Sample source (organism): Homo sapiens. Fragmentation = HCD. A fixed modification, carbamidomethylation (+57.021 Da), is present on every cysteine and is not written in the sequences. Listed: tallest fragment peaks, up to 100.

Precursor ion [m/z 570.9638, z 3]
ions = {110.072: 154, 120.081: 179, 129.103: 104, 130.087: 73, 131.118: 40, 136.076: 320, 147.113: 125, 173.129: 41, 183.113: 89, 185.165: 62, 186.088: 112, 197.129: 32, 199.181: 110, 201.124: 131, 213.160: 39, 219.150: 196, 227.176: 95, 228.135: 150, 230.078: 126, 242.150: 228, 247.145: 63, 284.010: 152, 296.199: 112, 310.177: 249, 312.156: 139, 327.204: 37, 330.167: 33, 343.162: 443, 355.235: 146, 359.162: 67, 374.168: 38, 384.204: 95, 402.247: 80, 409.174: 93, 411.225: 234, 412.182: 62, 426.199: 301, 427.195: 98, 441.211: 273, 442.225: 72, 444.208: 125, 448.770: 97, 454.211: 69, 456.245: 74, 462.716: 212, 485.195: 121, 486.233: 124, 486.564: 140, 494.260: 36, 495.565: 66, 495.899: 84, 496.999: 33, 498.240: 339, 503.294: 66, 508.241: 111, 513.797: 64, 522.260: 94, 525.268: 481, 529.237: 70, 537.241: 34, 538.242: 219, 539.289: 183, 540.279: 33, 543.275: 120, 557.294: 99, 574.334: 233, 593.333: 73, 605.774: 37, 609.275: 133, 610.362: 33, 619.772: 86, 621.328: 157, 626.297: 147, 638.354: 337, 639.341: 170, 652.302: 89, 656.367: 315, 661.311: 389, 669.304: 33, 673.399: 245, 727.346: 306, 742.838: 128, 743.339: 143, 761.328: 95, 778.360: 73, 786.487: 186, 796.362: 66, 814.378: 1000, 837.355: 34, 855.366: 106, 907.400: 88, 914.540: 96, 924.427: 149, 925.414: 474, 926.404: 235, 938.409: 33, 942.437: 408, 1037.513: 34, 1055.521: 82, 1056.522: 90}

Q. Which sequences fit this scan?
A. INDLTVIQSTQGMYK - 0.99

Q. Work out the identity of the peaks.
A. 129.103 (y_1-H2O), 130.087 (y_1-NH3), 136.076 (Y immonium), 147.113 (y_1), 173.129 (internal TV-CO), 183.113 (internal TV-H2O), 185.165 (internal VI-CO), 186.088 (internal QG), 201.124 (internal TV), 213.160 (internal VI), 228.135 (b_2), 230.078 (internal ND), 242.150 (internal IQ), 310.177 (y_2), 312.156 (internal DLT-H2O), 330.167 (internal DLT), 343.162 (b_3), 374.168 (internal STQG), 444.208 (internal NDLT), 456.245 (b_4), 462.716 (y_8-H2O 2+), 498.240 (y_4), 539.289 (b_5-H2O), 557.294 (b_5), 609.275 (y_5-NH3), 626.297 (y_5), 638.354 (b_6-H2O), 639.341 (b_6-NH3), 656.367 (b_6), 727.346 (y_6), 796.362 (y_7-H2O), 814.378 (y_7), 924.427 (y_8-H2O), 925.414 (y_8-NH3), 942.437 (y_8), 1037.513 (y_9-H2O), 1055.521 (y_9), 1056.522 (y_9 isotope)

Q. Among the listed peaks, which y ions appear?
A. y1, y2, y4, y5, y6, y7, y8 and y9.

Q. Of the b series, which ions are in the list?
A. b2, b3, b4, b5 and b6.

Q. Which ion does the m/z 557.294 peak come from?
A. m/z 557.294, ion b_5, the first 5 residues (INDLT), charge 1+.